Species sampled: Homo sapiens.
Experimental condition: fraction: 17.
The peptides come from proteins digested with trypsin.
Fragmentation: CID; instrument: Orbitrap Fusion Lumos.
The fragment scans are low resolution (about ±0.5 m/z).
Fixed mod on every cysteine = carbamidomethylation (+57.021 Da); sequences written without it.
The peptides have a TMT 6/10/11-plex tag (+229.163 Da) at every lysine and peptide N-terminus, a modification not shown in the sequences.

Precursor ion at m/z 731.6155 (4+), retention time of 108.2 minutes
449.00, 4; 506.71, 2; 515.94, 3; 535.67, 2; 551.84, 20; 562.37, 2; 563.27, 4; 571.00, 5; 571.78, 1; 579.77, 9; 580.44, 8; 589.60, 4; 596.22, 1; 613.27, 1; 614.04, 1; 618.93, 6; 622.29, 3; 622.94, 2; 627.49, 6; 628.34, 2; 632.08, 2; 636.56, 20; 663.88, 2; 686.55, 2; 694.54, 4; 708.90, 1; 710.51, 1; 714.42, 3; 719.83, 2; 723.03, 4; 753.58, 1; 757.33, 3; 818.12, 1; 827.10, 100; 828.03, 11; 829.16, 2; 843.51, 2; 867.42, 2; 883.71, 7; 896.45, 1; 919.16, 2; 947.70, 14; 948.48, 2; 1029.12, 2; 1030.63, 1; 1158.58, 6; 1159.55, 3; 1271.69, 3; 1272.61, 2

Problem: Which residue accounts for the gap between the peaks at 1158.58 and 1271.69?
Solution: For a gap of 113.11, the match is leucine or isoleucine (L/I), with residue mass 113.08.

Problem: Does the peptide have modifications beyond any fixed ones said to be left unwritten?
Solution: Yes, this peptide carries oxidation to kynurenine on W4.

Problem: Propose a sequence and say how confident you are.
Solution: GYIW[+3.9949]NYGAIPQTWEDPGHNDK, fairly high

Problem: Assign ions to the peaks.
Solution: 449.00 (y6++) | 551.84 (y12+++) | 563.27 (b3) | 571.00 (y8++) | 579.77 (b8++) | 636.56 (b9++) | 714.42 (y10++) | 827.10 (y12++) | 867.42 (b5) | 919.16 (y14++) | 947.70 (y15++) | 1158.58 (b8) | 1159.55 (b8 13C) | 1271.69 (b9) | 1272.61 (b9 13C)

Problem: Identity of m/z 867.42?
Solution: Ion b5 is the peak at m/z 867.42: the first 5 residues (GYIWN), charge 1+.

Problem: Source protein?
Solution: Inorganic pyrophosphatase (PPA1, Q15181), residues 89 to 109.

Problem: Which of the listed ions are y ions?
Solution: y6, y8, y10, y12, y14 and y15.

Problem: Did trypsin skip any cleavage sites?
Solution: No site was missed.